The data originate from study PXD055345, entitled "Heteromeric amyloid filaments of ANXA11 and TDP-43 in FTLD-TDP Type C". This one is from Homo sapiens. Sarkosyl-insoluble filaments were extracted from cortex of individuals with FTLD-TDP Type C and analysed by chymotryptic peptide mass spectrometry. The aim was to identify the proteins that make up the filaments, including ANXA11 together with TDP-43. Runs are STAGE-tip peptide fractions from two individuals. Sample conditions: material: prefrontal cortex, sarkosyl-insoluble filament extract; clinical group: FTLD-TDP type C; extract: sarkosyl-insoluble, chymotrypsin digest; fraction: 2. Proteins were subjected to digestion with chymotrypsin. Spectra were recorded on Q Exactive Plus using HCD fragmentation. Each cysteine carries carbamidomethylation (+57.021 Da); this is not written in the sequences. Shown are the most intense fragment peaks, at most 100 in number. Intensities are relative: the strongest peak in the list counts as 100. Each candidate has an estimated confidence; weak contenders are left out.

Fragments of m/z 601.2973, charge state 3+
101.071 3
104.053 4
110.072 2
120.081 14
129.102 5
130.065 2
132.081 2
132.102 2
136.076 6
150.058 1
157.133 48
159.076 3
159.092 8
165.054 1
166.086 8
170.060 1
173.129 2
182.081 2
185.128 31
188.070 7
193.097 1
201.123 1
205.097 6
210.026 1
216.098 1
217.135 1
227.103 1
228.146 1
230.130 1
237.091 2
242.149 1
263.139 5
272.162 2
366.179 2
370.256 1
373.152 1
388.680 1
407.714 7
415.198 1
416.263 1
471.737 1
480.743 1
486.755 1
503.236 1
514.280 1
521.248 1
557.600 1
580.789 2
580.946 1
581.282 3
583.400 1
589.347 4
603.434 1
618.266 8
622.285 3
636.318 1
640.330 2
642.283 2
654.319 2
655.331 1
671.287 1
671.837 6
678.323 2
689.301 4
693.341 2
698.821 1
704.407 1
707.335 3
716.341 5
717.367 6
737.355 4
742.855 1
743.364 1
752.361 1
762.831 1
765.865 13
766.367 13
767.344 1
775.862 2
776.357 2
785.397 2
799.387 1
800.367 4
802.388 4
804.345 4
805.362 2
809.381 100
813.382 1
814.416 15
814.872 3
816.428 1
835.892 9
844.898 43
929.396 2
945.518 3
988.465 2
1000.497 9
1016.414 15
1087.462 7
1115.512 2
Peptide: LASGMARDWPDARGIW, confident
Chemical formula: C80H120N24O22S
Precursor error: -1.6 ppm
Intensity explained: 65%
Backbone bonds with an ion: 12 of 15
Matched peaks: 205.097 (y(1)), 717.367 (y(6)), 814.416 (y(7)), 407.714 (y(7)++), 1000.497 (y(8)), 1115.512 (y(9)), 636.318 (y(10)++), 671.837 (y(11)++), 737.355 (y(12)++), 765.865 (y(13)++), 809.381 (y(14)++), 844.898 (y(15)++), 185.128 (b(2)), 272.162 (b(3)), 802.388 (b(8)), 988.465 (b(9)), 742.855 (b(14)++), 514.280 (y(4)-NH3), 800.367 (y(14)-H2O++), 835.892 (y(15)-H2O++), 157.133 (a(2)), 159.076 (AS internal), 216.098 (ASG internal), 228.146 (AR internal), 104.053 (imm M), 159.092 (imm W), 743.364 (b(14)++ M+1), 766.367 (y(13)++ M+1)